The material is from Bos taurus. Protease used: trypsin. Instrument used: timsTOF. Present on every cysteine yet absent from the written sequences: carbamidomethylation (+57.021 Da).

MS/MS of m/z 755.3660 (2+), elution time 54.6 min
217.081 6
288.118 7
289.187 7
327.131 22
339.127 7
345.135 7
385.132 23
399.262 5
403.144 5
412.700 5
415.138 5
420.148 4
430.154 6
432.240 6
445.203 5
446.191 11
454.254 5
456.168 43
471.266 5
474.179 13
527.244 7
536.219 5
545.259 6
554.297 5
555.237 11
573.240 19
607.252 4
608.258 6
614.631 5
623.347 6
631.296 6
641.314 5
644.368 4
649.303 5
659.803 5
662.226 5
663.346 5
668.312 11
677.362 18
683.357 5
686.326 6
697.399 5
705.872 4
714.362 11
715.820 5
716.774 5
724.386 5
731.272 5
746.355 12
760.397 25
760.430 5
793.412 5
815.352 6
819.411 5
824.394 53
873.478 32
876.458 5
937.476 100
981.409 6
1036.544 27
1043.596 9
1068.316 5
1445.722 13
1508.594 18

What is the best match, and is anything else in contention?
EGTDAVIM(ox)M(ox)LQAAK
Match confidence: 0.99

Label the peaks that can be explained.
937.476: y8, 824.394: y7, 456.168: b5-H2O, 873.478: y8-CH4SO, 1036.544: y9, 760.397: y7-CH4SO, 385.132: b4-H2O, 573.240: b6, 677.362: y6, 474.179: b5, 746.355: precursor-H2O²⁺, 555.237: b6-H2O, 668.312: b7-H2O, 289.187: y3, 288.118: b3, 217.081: internal-TD, 686.326: b7, 815.352: b8-H2O, 554.297: y10²⁺, 403.144: b4, 412.700: y7²⁺, 536.219: internal-M(ox)M(ox)LQ

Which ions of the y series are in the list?
y3, y6, y7, y8, y9 and y10.

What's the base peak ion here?
m/z 937.476 = y8; the last 8 residues (IMMLQAAK), charge 1+.

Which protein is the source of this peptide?
Isoleucine--tRNA ligase, mitochondrial (IARS2, G3MWG4), residues 438 to 451.

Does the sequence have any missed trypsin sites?
Zero.